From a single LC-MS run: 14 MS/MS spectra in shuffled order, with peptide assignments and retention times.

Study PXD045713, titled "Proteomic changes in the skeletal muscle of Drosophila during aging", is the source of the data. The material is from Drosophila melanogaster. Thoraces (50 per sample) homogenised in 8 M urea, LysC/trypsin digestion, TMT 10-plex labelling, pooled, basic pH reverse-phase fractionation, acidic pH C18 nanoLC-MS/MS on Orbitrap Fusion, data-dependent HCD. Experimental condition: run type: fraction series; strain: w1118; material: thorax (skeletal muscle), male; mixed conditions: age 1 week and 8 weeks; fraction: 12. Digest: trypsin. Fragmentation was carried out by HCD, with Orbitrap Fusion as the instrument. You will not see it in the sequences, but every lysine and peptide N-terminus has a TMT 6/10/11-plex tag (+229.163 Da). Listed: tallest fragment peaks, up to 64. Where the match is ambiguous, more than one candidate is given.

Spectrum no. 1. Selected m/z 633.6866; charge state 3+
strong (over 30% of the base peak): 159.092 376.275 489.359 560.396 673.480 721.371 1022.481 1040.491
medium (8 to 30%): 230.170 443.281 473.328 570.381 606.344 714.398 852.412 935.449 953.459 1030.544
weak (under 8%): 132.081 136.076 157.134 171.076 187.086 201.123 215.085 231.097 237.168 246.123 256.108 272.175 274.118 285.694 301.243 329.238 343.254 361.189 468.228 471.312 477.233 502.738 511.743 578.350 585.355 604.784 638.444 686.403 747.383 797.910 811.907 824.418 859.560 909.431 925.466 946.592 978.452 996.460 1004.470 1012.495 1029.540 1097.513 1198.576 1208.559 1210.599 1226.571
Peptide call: VNYDMTSWLALK (confident, 99%)
What each peak is: 136.076 imm. Y, 159.092 imm. W, 230.170 cleaved tag, 246.123 internal-SW-CO, 256.108 internal-SW-H2O, 274.118 internal-SW, 301.243 a1, 329.238 b1, 376.275 y1, 443.281 b2, 489.359 y2, 560.396 y3, 578.350 a3, 606.344 b3, 673.480 y4, 721.371 b4, 824.418 a5, 852.412 b5, 859.560 y5, 925.466 a6, 935.449 b6-H2O, 946.592 y6, 953.459 b6, 1012.495 a7, 1022.481 b7-H2O, 1040.491 b7, 1198.576 a8, 1208.559 b8-H2O, 1226.571 b8
Recorded at 121.9 min

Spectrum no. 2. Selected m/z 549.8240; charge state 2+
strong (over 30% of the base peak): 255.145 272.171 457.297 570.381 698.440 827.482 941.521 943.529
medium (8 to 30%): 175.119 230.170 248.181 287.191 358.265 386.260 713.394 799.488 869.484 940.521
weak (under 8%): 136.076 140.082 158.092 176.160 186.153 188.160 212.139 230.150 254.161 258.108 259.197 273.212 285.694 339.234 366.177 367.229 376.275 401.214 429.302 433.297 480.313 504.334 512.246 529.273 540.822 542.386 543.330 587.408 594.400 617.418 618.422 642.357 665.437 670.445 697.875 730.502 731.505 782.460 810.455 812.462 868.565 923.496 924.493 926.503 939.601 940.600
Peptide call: GVAIQEPR (fairly confident, 90%)
What each peak is: 158.092 y1-NH3, 175.119 y1, 230.170 cleaved tag, 254.161 y2-H2O, 255.145 y2-NH3, 258.108 internal-QE, 259.197 a1, 272.171 y2, 287.191 b1, 358.265 a2, 386.260 b2, 401.214 y3, 429.302 a3, 457.297 b3, 512.246 y4-NH3, 529.273 y4, 540.822 precursor-H2O++, 542.386 a4, 570.381 b4, 642.357 y5, 670.445 a5, 698.440 b5, 713.394 y6, 799.488 a6, 810.455 b6-NH3, 812.462 y7, 827.482 b6
Recorded at 34.6 min

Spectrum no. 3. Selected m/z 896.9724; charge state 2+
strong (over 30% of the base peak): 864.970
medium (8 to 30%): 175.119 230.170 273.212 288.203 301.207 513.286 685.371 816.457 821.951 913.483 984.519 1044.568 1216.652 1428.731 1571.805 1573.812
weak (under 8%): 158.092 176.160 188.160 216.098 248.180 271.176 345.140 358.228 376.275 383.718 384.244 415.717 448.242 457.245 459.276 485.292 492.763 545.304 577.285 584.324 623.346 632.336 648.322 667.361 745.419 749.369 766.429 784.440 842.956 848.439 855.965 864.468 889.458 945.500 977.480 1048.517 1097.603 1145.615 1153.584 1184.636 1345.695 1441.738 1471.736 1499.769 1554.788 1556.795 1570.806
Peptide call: AM[Oxidation]EATVEAISQEIR (confident, 99%)
What each peak is: 158.092 y1-NH3, 175.119 y1, 230.170 cleaved tag, 271.176 y2-NH3, 273.212 a1, 288.203 y2, 301.207 b1, 345.140 internal-SQE, 384.244 b2-CH4SO, 448.242 b2, 513.286 b3-CH4SO, 545.304 y4, 577.285 b3, 584.324 b4-CH4SO, 632.336 y5, 648.322 b4, 685.371 b5-CH4SO, 745.419 y6, 749.369 b5, 784.440 b6-CH4SO, 816.457 y7, 848.439 b6, 864.970 precursor-CH4SO++, 913.483 b7-CH4SO, 945.500 y8, 977.480 b7, 984.519 b8-CH4SO, 1044.568 y9, 1048.517 b8, 1097.603 b9-CH4SO, 1145.615 y10, 1184.636 b10-CH4SO, 1216.652 y11, 1345.695 y12, 1428.731 y13-CH4SO, 1441.738 b12-CH4SO
Recorded at 70.0 min

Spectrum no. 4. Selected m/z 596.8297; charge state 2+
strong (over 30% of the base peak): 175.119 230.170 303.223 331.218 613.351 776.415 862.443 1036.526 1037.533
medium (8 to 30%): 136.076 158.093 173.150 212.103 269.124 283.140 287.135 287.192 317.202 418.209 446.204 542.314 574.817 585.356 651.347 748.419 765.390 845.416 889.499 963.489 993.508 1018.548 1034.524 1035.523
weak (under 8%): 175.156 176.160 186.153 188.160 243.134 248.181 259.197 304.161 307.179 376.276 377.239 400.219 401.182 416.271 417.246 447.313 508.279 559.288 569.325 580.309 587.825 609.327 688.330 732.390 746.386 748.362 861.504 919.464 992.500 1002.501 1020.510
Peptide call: TPNAYIER (confident, 99%)
What each peak is: 136.076 imm. Y, 158.093 y1-NH3, 175.119 y1, 212.103 internal-PN, 230.170 cleaved tag, 243.134 internal-IE, 283.140 internal-PNA, 287.135 y2-NH3, 303.223 a1, 304.161 y2, 331.218 b1, 400.219 y3-NH3, 417.246 y3, 446.204 internal-PNAY, 542.314 b3, 559.288 internal-PNAYI, 580.309 y4, 585.356 a4, 587.825 precursor-H2O++, 613.351 b4, 651.347 y5, 688.330 internal-PNAYIE, 748.362 y6-NH3, 748.419 a5, 765.390 y6, 776.415 b5, 845.416 y7-NH3, 861.504 a6, 862.443 y7, 889.499 b6, 1018.548 b7
Recorded at 33.8 min

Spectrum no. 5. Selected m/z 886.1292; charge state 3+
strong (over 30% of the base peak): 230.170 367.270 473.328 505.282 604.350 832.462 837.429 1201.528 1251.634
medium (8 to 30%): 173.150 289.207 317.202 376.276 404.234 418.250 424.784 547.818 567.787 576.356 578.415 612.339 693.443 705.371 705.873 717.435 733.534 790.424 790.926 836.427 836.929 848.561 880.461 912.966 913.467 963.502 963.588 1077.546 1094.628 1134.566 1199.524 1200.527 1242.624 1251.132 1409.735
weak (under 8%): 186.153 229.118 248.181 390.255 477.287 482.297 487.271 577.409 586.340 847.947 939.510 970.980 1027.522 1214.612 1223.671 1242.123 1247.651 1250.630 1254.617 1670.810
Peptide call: STSVLDMNGLGEEMDDKK (confident, 99%)
What each peak is: 229.118 internal-LD, 230.170 cleaved tag, 289.207 a1, 317.202 b1, 367.270 y2++, 376.276 y1, 390.255 a2, 418.250 b2, 424.784 y3++, 477.287 a3, 482.297 y4++, 487.271 b3-H2O, 505.282 b3, 547.818 y5++, 576.356 a4, 586.340 b4-H2O, 604.350 b4, 612.339 y6++, 705.371 y8++, 705.873 y8++ isotope, 717.435 b5, 733.534 y2, 790.424 y10++, 790.926 y10++ isotope, 832.462 b6, 848.561 y3, 880.461 precursor-NH3+++, 912.966 y12++, 913.467 y12++ isotope, 963.502 b7, 963.588 y4, 1077.546 b8, 1094.628 y5, 1134.566 b9, 1223.671 y6, 1247.651 b10, 1409.735 y8
Recorded at 81.9 min

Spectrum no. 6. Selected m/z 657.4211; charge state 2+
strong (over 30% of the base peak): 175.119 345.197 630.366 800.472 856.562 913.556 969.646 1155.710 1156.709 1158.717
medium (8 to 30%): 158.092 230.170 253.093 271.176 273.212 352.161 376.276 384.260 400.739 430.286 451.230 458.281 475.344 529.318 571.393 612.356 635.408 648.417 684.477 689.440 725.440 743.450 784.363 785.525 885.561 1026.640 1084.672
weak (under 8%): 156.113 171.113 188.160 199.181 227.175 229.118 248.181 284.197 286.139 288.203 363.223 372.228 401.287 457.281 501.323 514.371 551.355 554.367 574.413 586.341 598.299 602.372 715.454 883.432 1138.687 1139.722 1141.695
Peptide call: DLATIGLLLR (confident, 99%)
What each peak is: 158.092 y1-NH3, 171.113 internal-IG, 175.119 y1, 199.181 internal-LL-CO, 227.175 internal-LL, 230.170 cleaved tag, 271.176 y2-NH3, 284.197 internal-IGL, 288.203 y2, 345.197 b1, 384.260 y3-NH3, 401.287 y3, 430.286 a2, 458.281 b2, 501.323 a3, 514.371 y4, 529.318 b3, 554.367 y5-NH3, 571.393 y5, 602.372 a4, 612.356 b4-H2O, 630.366 b4, 648.417 precursor-H2O++, 684.477 y6, 715.454 a5, 725.440 b5-H2O, 743.450 b5, 785.525 y7, 800.472 b6, 856.562 y8, 885.561 a7, 913.556 b7, 969.646 y9, 1026.640 b8, 1139.722 b9
Recorded at 121.0 min

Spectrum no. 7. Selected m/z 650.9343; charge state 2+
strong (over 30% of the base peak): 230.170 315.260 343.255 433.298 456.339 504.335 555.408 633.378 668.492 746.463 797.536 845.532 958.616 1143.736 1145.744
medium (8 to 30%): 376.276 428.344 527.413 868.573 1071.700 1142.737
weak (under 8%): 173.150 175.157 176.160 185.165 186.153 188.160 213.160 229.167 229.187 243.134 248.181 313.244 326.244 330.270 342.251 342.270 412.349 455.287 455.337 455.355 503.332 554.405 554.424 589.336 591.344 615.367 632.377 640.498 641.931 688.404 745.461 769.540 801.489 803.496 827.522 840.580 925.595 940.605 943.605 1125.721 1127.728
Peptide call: LLVLEAGK (confident, 99%)
What each peak is: 185.165 internal-LV-CO, 213.160 internal-LV, 230.170 cleaved tag, 243.134 internal-LE, 315.260 a1, 326.244 internal-LVL, 343.255 b1, 376.276 y1, 428.344 a2, 433.298 y2, 455.287 internal-LVLE, 456.339 b2, 504.335 y3, 527.413 a3, 555.408 b3, 615.367 y4-H2O, 633.378 y4, 640.498 a4, 641.931 precursor-H2O++, 668.492 b4, 746.463 y5, 769.540 a5, 797.536 b5, 827.522 y6-H2O, 840.580 a6, 845.532 y6, 868.573 b6, 925.595 b7, 940.605 y7-H2O, 958.616 y7
Recorded at 92.4 min

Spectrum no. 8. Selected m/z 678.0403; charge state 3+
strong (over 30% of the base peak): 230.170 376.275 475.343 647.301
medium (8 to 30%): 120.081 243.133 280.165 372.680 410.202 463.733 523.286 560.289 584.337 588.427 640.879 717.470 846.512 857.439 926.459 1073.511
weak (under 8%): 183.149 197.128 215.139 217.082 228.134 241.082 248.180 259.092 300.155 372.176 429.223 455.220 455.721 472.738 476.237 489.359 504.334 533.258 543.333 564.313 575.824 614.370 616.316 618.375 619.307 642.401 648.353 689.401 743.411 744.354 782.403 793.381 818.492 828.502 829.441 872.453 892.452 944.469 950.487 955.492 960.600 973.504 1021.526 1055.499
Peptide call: MDGNPLSEIEEIVK (confident, 99%)
What each peak is: 215.139 internal-EI-CO, 217.082 internal-SE, 230.170 cleaved tag, 241.082 internal-EE-H2O, 243.133 internal-EI, 259.092 internal-EE, 372.176 internal-EIE, 376.275 y1, 475.343 y2, 476.237 b2, 533.258 b3, 588.427 y3, 619.307 a4, 647.301 b4, 717.470 y4, 744.354 b5, 828.502 y5-H2O, 829.441 a6, 846.512 y5, 857.439 b6, 926.459 b7-H2O, 944.469 b7, 1055.499 b8-H2O, 1073.511 b8
Recorded at 136.9 min

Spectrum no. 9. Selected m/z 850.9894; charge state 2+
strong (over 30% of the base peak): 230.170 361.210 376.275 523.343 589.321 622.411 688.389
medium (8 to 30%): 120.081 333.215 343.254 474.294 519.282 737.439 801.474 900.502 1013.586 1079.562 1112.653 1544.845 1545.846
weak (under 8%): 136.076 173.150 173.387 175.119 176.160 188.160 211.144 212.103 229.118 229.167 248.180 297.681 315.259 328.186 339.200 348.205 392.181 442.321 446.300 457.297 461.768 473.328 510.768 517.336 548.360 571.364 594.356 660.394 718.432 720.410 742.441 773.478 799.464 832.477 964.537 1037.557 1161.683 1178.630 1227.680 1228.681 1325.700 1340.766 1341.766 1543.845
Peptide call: MLDVLYDVFK (confident, 99%)
What each peak is: 120.081 imm. F, 136.076 imm. Y, 229.118 internal-LD, 230.170 cleaved tag, 328.186 internal-LDV, 333.215 a1, 361.210 b1, 376.275 y1, 392.181 internal-LYD, 446.300 a2, 474.294 b2, 523.343 y2, 589.321 b3, 622.411 y3, 660.394 a4, 688.389 b4, 720.410 y4-NH3, 737.439 y4, 773.478 a5, 801.474 b5, 900.502 y5, 964.537 b6, 1013.586 y6, 1079.562 b7, 1112.653 y7, 1178.630 b8, 1227.680 y8, 1228.681 y8 isotope, 1325.700 b9, 1340.766 y9
Recorded at 143.0 min

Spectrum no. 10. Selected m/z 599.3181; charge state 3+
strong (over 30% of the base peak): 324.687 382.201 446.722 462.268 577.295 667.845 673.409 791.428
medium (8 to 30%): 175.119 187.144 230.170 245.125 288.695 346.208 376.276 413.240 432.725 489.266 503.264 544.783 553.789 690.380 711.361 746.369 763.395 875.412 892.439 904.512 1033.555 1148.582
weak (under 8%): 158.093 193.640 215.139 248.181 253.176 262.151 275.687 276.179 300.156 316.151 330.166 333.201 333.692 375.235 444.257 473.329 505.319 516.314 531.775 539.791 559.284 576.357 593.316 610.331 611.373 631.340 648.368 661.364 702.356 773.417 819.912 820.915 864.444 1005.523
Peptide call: RFDDEITLDSLSR (confident, 99%)
What each peak is: 158.093 y1-NH3, 175.119 y1, 187.144 internal-IT-CO, 193.640 b1++, 215.139 internal-IT, 230.170 cleaved tag, 245.125 y2-NH3, 262.151 y2, 316.151 internal-LDS, 324.687 b3++, 330.166 internal-TLD, 375.235 y3, 382.201 b4++, 444.257 y4-H2O, 446.722 b5++, 462.268 y4, 503.264 b6++, 516.314 b2-NH3, 544.783 b7-H2O++, 553.789 b7++, 559.284 y5-H2O, 577.295 y5, 593.316 precursor-H2O+++, 610.331 b8++, 631.340 b3-NH3, 648.368 b3, 667.845 b9++, 690.380 y6, 702.356 b10-H2O++, 711.361 b10++, 746.369 b4-NH3, 763.395 b4, 773.417 y7-H2O, 791.428 y7, 864.444 a5, 875.412 b5-NH3, 892.439 b5, 904.512 y8, 1005.523 b6, 1033.555 y9, 1148.582 y10
Recorded at 66.4 min

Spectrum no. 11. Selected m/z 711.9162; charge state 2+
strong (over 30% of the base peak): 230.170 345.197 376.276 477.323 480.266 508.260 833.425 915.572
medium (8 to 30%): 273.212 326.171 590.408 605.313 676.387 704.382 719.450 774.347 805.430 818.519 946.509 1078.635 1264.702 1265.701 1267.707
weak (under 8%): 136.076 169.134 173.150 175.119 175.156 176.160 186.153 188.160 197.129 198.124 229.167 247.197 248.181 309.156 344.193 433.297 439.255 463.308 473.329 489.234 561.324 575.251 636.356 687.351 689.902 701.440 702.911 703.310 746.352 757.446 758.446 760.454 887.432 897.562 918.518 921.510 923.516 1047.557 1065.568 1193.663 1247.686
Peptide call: DYPVEITK (confident, 99%)
What each peak is: 136.076 imm. Y, 169.134 internal-PV-CO, 197.129 internal-PV, 230.170 cleaved tag, 326.171 internal-PVE, 345.197 b1, 376.276 y1, 439.255 internal-PVEI, 477.323 y2, 480.266 a2, 489.234 internal-YPVE, 508.260 b2, 590.408 y3, 605.313 b3, 676.387 a4, 701.440 y4-H2O, 702.911 precursor-H2O++, 704.382 b4, 719.450 y4, 805.430 a5, 818.519 y5, 833.425 b5, 897.562 y6-H2O, 915.572 y6, 918.518 a6, 946.509 b6, 1047.557 b7, 1078.635 y7
Recorded at 60.4 min

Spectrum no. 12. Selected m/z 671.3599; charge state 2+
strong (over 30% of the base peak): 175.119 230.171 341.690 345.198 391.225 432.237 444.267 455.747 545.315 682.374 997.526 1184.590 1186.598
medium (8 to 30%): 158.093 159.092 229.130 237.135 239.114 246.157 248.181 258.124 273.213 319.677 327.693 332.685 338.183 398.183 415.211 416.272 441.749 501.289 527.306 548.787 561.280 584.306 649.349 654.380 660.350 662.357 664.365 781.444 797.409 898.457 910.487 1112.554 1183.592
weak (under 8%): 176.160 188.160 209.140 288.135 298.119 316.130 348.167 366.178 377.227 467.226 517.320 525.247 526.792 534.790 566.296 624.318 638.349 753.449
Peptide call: DVTHVEWAR (confident, 99%)
What each peak is: 158.093 y1-NH3, 159.092 imm. W, 175.119 y1, 209.140 internal-HV-CO, 229.130 y2-NH3, 230.171 cleaved tag, 237.135 internal-HV, 239.114 internal-TH, 246.157 y2, 258.124 internal-WA, 288.135 internal-EW-CO, 298.119 internal-EW-H2O, 316.130 internal-EW, 332.685 b4-H2O++, 338.183 internal-VTH, 341.690 b4++, 345.198 b1, 348.167 internal-HVE-H2O, 366.178 internal-HVE, 391.225 b5++, 415.211 y3-NH3, 416.272 a2, 432.237 y3, 444.267 b2, 455.747 b6++, 467.226 internal-THVE, 517.320 a3, 527.306 b3-H2O, 545.315 b3, 548.787 b7++, 561.280 y4, 584.306 b8++, 654.380 a4, 660.350 y5, 662.357 precursor-H2O++, 664.365 b4-H2O, 682.374 b4, 753.449 a5, 781.444 b5, 797.409 y6, 898.457 y7, 910.487 b6, 997.526 y8
Recorded at 38.1 min

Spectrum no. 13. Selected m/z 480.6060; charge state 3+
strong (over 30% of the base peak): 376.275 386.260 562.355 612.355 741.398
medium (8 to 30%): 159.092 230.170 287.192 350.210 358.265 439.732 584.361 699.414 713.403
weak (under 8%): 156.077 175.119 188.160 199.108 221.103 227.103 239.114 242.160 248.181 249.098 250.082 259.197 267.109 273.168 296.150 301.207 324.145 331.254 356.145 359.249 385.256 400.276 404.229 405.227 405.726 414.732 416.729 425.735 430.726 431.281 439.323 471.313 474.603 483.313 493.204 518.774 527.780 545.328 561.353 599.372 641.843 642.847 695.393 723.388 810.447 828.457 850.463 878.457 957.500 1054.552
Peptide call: GVPEEHWK (confident, 99%)
What each peak is: 159.092 imm. W, 199.108 internal-PE-CO, 227.103 internal-PE, 230.170 cleaved tag, 239.114 internal-EH-CO, 249.098 internal-EH-H2O, 259.197 a1, 267.109 internal-EH, 273.168 y2-NH3++, 287.192 b1, 296.150 internal-HW-CO, 324.145 internal-HW, 350.210 y3++, 356.145 internal-PEE, 358.265 a2, 359.249 y1-NH3, 376.275 y1, 386.260 b2, 405.726 y4-H2O++, 414.732 y4++, 430.726 b6-H2O++, 439.732 b6++, 474.603 precursor-H2O+++, 483.313 b3, 493.204 internal-PEEH, 518.774 y6-H2O++, 527.780 y6++, 545.328 y2-NH3, 562.355 y2, 584.361 a4, 612.355 b4, 699.414 y3, 713.403 a5, 723.388 b5-H2O, 741.398 b5, 810.447 y4-H2O, 828.457 y4, 850.463 a6, 878.457 b6, 957.500 y5, 1054.552 y6
Recorded at 39.0 min

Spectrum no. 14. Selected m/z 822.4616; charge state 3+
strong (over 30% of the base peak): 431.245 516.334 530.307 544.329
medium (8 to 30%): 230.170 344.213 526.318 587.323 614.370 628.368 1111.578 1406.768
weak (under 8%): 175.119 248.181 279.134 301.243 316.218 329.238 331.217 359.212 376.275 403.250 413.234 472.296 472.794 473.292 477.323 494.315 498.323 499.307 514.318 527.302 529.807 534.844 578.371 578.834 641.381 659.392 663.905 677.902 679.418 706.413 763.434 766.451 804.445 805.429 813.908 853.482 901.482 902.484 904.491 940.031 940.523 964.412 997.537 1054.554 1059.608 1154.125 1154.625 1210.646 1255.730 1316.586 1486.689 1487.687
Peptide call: ELDKDPVVGGGSSSTTTK (confident, 99%)
What each peak is: 230.170 cleaved tag, 331.217 a1, 359.212 b1, 376.275 y1, 472.296 b2, 472.794 b4++, 477.323 y2, 530.307 b5++, 578.371 y3, 578.834 b6++, 587.323 b3, 628.368 b7++, 677.902 b8++, 679.418 y4, 706.413 b9++, 763.434 b11++, 766.451 y5, 853.482 y6, 940.031 y15++, 940.523 y7, 997.537 y8, 1054.554 y9, 1059.608 b5, 1111.578 y10, 1210.646 y11, 1255.730 b7, 1406.768 y13
Recorded at 46.1 min